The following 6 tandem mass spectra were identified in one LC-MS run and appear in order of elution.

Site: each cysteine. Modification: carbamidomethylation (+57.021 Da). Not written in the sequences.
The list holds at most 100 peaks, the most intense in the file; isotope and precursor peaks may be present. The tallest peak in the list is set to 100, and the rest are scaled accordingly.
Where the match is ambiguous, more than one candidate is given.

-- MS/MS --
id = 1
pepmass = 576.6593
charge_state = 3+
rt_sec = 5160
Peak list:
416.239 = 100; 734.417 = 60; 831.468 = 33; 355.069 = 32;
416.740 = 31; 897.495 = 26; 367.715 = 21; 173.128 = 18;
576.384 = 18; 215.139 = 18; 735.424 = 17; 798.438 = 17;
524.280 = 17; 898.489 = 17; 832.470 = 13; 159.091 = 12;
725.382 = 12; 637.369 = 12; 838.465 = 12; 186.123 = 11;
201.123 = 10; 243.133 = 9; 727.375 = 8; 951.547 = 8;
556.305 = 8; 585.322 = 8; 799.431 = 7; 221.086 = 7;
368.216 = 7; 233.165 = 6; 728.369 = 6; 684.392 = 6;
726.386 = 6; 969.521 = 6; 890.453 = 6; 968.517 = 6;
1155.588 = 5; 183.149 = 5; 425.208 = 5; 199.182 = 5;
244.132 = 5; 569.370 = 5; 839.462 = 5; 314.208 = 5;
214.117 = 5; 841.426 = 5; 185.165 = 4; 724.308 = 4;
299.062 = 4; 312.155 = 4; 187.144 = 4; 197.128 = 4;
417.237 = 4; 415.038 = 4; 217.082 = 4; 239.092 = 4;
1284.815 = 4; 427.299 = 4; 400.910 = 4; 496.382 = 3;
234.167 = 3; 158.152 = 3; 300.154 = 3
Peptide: NVDKVLEVPPIVYSR [almost certain, 99%]
Precursor mass error: -3.3 ppm
Protein match: Cytosolic acyl coenzyme A thioester hydrolase (Acot7, A0A8C2LKR1)
Protein's organism: Cricetulus griseus
Stretches of unproven order: N1-V2, D3-V5, L6-E7, Y13-R15
Fragment matches: a(2) = 186.12, internal VP = 197.13, b(2) = 214.12, internal LE-28 = 215.14, internal LE = 243.13, y(6)^2 = 367.72, y(6)^2 13C = 368.22, y(7)^2 = 416.24, y(7)^2 13C = 416.74, y(3) = 425.21, y(4) = 524.28, b(5) = 556.31, y(5) = 637.37, y(6) = 734.42, y(6) 13C = 735.42, b(7) = 798.44, y(7) = 831.47, y(7) 13C = 832.47, b(8) = 897.50

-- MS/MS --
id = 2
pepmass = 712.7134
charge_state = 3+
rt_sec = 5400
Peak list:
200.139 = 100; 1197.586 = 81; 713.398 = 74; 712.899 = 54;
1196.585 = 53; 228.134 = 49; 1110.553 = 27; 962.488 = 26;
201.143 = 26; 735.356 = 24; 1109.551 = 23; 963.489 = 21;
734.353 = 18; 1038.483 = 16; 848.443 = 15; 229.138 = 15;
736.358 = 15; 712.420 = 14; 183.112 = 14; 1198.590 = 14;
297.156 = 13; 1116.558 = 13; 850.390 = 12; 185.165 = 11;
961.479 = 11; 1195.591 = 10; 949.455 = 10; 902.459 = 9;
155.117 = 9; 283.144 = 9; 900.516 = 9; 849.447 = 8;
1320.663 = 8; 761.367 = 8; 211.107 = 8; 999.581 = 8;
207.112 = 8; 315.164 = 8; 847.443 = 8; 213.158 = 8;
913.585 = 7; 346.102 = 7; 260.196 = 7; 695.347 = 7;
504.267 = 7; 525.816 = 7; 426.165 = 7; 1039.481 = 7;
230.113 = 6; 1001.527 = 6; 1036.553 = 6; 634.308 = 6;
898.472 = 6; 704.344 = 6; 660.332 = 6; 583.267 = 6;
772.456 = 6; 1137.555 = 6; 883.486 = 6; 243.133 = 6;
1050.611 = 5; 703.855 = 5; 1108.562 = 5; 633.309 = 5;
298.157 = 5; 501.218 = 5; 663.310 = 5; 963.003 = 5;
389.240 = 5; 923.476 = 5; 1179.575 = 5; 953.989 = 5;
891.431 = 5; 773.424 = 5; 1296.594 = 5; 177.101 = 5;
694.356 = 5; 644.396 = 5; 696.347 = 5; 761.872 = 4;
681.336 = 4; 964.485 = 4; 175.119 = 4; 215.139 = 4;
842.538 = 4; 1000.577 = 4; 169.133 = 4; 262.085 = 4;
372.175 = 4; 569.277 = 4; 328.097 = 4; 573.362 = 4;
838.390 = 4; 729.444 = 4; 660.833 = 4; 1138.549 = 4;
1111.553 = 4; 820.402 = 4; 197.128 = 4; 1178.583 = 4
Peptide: TVHAGEVGSAEVVQQAVDVLK [highly likely, 90%]
Precursor mass error: -1.8 ppm
Protein match: Adenosine deaminase (Ada, G3HLR7)
Protein's organism: Cricetulus griseus
Stretches of unproven order: T1-V7, G8-E11, V17-V19, L20-K21
Fragment matches: b(2)-18 = 183.11, y(2) = 260.20, b(12)^2 = 569.28, y(5) = 573.36, y(6) = 644.40, b(7) = 694.36, y(7) = 772.46, b(9)-18 = 820.40, y(8)-17 = 883.49, b(10)-18 = 891.43, y(8) = 900.52, y(9) = 999.58, y(9) 13C = 1000.58, b(11) = 1038.48, b(11) 13C = 1039.48, a(12) = 1109.55, a(12) 13C = 1110.55, a(12) 13C2 = 1111.55, b(12) = 1137.56, b(12) 13C = 1138.55
Apparently also in the isolation window: NLSFNITEDELK [z=2] - b(2) = 228.13, b(3) = 315.16, y(3) = 389.24, y(4) = 504.27, y(5) = 633.31, y(6) = 734.35, y(7) = 847.44, y(8) = 961.48

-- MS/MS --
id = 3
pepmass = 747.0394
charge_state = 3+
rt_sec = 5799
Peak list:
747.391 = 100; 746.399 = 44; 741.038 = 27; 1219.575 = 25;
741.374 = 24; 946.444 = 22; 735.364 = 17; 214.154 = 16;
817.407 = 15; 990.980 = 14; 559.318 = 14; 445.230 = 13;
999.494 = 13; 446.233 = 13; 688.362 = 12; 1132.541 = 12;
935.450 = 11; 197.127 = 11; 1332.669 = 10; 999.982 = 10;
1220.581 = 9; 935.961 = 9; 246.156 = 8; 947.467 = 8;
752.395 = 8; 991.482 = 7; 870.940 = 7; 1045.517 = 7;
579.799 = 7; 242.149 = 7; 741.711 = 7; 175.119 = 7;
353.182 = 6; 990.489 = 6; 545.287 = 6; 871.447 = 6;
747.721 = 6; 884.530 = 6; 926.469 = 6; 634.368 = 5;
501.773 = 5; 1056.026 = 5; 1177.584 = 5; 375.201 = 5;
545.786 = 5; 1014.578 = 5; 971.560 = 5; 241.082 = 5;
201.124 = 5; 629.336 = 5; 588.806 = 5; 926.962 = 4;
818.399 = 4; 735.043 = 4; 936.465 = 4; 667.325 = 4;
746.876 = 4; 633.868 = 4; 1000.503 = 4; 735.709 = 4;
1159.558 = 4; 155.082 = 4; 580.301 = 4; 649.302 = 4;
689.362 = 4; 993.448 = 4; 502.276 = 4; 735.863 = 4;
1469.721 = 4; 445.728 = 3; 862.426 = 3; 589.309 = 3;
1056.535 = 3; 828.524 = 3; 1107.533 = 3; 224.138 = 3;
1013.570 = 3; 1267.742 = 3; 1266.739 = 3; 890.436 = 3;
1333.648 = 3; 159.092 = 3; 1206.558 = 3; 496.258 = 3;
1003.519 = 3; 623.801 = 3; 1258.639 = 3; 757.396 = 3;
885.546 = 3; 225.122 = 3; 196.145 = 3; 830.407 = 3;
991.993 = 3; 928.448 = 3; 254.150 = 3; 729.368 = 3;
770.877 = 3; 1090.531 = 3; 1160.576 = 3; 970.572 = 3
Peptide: QLQESLAHLSSVEEELAEAR [almost certain, 99%]
Precursor mass error: -7.3 ppm
Stretches of unproven order: S5-L6, L16-A17
Fragment matches: y(1) = 175.12, internal SL = 201.12, a(2) = 214.15, b(2)-18 = 224.14, b(2)-17 = 225.12, b(2) = 242.15, y(2) = 246.16, b(3)-17 = 353.18, y(3) = 375.20, b(8)-18^2 = 445.23, b(8)-18^2 13C = 445.73, b(9)-18^2 = 501.77, b(9)-18^2 13C = 502.28, b(10)-18^2 = 545.29, b(10)-18^2 13C = 545.79, y(5) = 559.32, b(11)-18^2 = 588.81, b(11)-18^2 13C = 589.31, y(6) = 688.36, y(6) 13C = 689.36, y(13)^2 = 735.36, y(13)^2 13C = 735.86, parent-18^3 = 741.04, parent-18^3 13C = 741.37, parent-18^3 13C2 = 741.71, b(7)-18 = 752.40, y(14)^2 = 770.88, y(7) = 817.41, y(16)-17^2 = 862.43, y(16)^2 = 870.94, y(16)^2 13C = 871.45, b(8)-17 = 890.44, y(17)-18^2 = 926.47, y(8)-18 = 928.45, y(17)^2 = 935.45, y(8) = 946.44, y(18)-18^2 = 990.49, y(18)-17^2 = 990.98, y(18)-17^2 13C = 991.48, y(18)^2 = 999.49, b(9)-17 = 1003.52, y(9) = 1045.52, y(19)^2 = 1056.03, y(19)^2 13C = 1056.54, y(10) = 1132.54, b(11)-17 = 1177.58, y(11) = 1219.58, y(11) 13C = 1220.58, y(12) = 1332.67, y(13) = 1469.72

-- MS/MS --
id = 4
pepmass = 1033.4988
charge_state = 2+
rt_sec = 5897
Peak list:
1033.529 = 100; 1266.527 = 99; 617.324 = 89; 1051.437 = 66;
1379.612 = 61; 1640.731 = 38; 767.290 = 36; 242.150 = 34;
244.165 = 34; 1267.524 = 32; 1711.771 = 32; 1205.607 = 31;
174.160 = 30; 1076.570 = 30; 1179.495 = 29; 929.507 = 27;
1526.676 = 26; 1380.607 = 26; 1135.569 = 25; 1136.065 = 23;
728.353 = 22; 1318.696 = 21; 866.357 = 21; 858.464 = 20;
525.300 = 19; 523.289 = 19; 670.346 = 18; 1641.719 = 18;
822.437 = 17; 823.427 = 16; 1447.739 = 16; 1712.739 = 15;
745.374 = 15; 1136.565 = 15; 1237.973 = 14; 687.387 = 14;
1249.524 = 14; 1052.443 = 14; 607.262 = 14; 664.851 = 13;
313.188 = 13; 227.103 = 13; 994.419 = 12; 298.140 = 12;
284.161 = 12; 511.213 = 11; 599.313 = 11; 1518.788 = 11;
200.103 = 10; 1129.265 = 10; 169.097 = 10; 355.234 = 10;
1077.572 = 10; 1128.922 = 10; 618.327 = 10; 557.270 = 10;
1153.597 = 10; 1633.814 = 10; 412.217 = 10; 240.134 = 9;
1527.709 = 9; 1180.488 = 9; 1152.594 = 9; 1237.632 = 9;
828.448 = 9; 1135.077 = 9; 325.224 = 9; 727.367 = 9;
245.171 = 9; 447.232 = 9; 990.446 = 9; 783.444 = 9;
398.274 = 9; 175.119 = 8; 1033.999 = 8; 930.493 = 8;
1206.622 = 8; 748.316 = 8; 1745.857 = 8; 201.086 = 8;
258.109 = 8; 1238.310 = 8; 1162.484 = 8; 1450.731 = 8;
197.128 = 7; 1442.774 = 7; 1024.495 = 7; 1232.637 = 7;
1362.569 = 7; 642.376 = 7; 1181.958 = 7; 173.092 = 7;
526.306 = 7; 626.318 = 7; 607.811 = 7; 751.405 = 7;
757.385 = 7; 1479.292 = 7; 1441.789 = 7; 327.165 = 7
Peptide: GALLANFLSQGQVCCNGTR [almost certain, 99%]
Precursor mass error: -0.1 ppm
Stretches of unproven order: G1-L3, N16-T18
Fragment matches: y(1) = 175.12, b(3) = 242.15, b(4) = 355.23, y(4) = 447.23, b(6)-17 = 523.29, y(5) = 607.26, b(7)-17 = 670.35, b(7) = 687.39, y(6) = 767.29, b(8)-17 = 783.44, y(7) = 866.36, y(8) = 994.42, parent-18^2 = 1024.50, y(9) = 1051.44, y(9) 13C = 1052.44, y(10)-17 = 1162.48, y(10) = 1179.50, y(10) 13C = 1180.49, y(11) = 1266.53, y(11) 13C = 1267.52, y(12)-17 = 1362.57, y(12) = 1379.61, y(12) 13C = 1380.61, y(13) = 1526.68, y(14) = 1640.73, y(15) = 1711.77
Apparently also in the isolation window: VTTMDAELEFAIQPNTTGK [z=2] - y(6) = 617.32, b(7) = 748.32, y(8) = 858.46, y(9) = 929.51, b(9) = 990.45, y(10) = 1076.57, y(11) = 1205.61, y(12) = 1318.70, y(13) = 1447.74, y(15) = 1633.81

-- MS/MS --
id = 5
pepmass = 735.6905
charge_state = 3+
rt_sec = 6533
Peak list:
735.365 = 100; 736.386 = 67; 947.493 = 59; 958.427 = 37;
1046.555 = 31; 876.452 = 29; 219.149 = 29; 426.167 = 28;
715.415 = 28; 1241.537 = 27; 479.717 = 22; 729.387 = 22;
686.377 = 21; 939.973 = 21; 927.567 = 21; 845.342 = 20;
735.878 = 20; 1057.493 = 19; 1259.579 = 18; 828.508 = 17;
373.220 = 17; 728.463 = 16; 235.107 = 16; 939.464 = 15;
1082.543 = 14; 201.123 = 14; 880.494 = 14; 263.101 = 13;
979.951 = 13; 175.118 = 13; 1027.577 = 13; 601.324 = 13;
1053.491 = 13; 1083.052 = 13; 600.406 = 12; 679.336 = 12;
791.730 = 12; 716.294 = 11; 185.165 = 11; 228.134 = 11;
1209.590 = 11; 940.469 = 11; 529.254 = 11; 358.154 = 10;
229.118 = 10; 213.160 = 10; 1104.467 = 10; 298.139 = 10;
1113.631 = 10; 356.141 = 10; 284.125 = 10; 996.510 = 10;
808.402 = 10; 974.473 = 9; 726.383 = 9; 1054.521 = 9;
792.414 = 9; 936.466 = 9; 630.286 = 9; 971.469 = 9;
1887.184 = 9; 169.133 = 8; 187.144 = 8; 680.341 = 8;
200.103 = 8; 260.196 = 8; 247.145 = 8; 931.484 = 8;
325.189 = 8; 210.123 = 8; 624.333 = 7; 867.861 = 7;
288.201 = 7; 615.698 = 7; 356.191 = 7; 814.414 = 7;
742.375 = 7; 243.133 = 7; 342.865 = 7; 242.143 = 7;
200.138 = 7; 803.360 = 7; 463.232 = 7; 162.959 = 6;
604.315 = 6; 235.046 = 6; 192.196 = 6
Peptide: VFEDVHDDFCNVQNILLK [highly likely, 90%]
Precursor mass error: -3.4 ppm
Protein match: GC-rich sequence DNA-binding factor 2 isoform X1 (Gcfc2, A0A9J7GFZ5)
Protein's organism: Cricetulus griseus
Stretches of unproven order: E3-V5, H6-F9, C10-V12, N14-I15, L17-K18
Fragment matches: y(3)^2 = 187.14, a(2) = 219.15, b(2) = 247.15, y(2) = 260.20, y(5) = 600.41, y(6) = 728.46, y(13)^2 = 808.40, y(16)-17^2 = 971.47, y(16)^2 = 979.95, y(17)^2 = 1053.49, b(9) = 1104.47
Apparently also in the isolation window: DFYVAFQDLPTR [z=2] - y(1) = 175.12, b(2) = 263.10, y(3) = 373.22, b(3) = 426.17, y(6) = 729.39, y(7) = 876.45, y(8) = 947.49, y(9) = 1046.56

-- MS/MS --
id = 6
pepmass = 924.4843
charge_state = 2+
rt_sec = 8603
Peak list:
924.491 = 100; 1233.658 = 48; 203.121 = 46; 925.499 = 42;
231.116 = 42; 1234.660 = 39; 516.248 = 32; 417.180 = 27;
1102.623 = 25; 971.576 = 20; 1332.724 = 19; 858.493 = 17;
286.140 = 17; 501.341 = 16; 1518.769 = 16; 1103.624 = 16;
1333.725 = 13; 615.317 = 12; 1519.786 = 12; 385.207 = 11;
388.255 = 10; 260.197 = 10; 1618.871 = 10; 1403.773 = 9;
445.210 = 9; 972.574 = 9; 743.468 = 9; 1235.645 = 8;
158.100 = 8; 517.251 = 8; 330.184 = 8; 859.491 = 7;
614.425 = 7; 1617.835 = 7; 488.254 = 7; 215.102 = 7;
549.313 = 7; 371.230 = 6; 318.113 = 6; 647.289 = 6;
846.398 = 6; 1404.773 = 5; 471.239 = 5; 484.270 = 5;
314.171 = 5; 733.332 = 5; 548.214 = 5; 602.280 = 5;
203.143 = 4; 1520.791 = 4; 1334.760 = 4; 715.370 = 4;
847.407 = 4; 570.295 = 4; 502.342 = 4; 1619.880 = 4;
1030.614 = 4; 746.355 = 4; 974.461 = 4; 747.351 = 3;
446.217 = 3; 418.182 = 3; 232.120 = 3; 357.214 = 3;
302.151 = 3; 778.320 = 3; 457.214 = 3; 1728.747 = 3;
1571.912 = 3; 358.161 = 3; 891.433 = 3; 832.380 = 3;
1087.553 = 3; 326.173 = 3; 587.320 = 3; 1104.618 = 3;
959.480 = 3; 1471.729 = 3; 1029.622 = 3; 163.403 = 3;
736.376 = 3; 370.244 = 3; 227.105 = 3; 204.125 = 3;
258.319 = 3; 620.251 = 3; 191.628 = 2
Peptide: MVVDAVMMLDELLQLK [almost certain, 99%]
Precursor mass error: -3.6 ppm
Stretches of unproven order: M1-V2, L15-K16
Fragment matches: a(2) = 203.12, a(2) 13C = 204.13, internal VD = 215.10, b(2) = 231.12, b(2) 13C = 232.12, y(2) = 260.20, internal VDA = 286.14, internal AVM = 302.15, internal VVD = 314.17, b(3) = 330.18, internal LDE = 358.16, y(3)-18 = 370.24, y(3)-17 = 371.23, internal VVDA = 385.21, y(3) = 388.26, internal DAVM = 417.18, internal DAVM 13C = 418.18, b(4) = 445.21, b(4) 13C = 446.22, a(5) = 488.25, y(4) = 501.34, y(4) 13C = 502.34, b(5) = 516.25, b(5) 13C = 517.25, a(6) = 587.32, y(5) = 614.43, b(6) = 615.32, y(6) = 743.47, b(7) = 746.36, b(7) 13C = 747.35, y(7) = 858.49, y(7) 13C = 859.49, parent^2 = 924.49, y(8) = 971.58, y(8) 13C = 972.57, y(9) = 1102.62, y(9) 13C = 1103.62, y(9) 13C2 = 1104.62, y(10) = 1233.66, y(10) 13C = 1234.66, y(11) = 1332.72, y(11) 13C = 1333.73, y(12) = 1403.77, y(12) 13C = 1404.77

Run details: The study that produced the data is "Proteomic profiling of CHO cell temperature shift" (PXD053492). The sample under study is from Cricetulus griseus. The proteins were cleaved with trypsin. The mass spectrometer used was Orbitrap Eclipse, with HCD as the fragmentation method.